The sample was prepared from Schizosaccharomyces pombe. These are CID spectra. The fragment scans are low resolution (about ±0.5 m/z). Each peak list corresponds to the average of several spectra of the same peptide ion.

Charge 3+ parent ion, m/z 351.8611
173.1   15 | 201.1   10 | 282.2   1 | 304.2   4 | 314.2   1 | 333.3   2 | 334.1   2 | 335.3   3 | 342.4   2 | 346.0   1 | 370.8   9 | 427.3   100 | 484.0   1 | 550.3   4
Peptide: SLLAHLDER
Confidence: high, 99%
Modifications: none | Calculated mass: 1052.5615 Da | Backbone bonds with an ion: 4 of 8 | Protein match: Signal recognition particle subunit srp72 (srp72, O59787) | Location: 415-423 | Organism: Schizosaccharomyces pombe | Stretches of unproven order: S1-L2, H5-D7, E8-R9
Assigned peaks: 304.2 = y2, 335.3 = y5^2, 370.8 = y6^2, 427.3 = y7^2, 201.1 = b2, 173.1 = a2